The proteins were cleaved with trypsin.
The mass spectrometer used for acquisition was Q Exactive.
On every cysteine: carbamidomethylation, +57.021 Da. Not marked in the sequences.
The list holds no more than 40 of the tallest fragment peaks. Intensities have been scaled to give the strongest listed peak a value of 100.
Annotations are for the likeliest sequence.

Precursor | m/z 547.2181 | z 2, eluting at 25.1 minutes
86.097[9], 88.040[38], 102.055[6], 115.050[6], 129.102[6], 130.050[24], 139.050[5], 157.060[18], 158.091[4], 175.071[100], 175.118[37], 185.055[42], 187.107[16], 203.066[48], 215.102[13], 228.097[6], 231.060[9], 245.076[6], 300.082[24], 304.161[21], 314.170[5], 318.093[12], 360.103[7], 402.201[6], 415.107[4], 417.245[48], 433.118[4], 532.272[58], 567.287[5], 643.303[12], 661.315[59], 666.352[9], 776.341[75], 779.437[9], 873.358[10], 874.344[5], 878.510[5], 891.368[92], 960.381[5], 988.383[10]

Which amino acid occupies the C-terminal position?
R, arginine.

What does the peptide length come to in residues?
9 amino acid residues.

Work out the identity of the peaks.
m/z 175.118: y1+
m/z 304.161: y2+
m/z 417.245: y3+
m/z 532.272: y4+
m/z 661.315: y5+
m/z 776.341: y6+
m/z 891.368: y7+
m/z 203.066: b2+
m/z 318.093: b3+
m/z 433.118: b4+
m/z 158.091: y1-NH3+
m/z 643.303: y5-H2O+
m/z 873.358: y7-H2O+
m/z 874.344: y7-NH3+
m/z 960.381: y8-H2O+
m/z 185.055: b2-H2O+
m/z 300.082: b3-H2O+
m/z 415.107: b4-H2O+
m/z 88.040: a1+
m/z 175.071: a2+
m/z 231.060: internal DD
m/z 245.076: internal DE
m/z 360.103: internal DDE
m/z 86.097: imm(L/I)
m/z 102.055: imm(E)

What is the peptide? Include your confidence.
{"DSDDEDLER": "99%"}

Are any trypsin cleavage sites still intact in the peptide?
There are none.

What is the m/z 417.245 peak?
Ion y3+ is the peak at m/z 417.245: the last 3 residues (LER), charge 1+.

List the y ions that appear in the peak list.
y1, y2, y3, y4, y5, y6 and y7.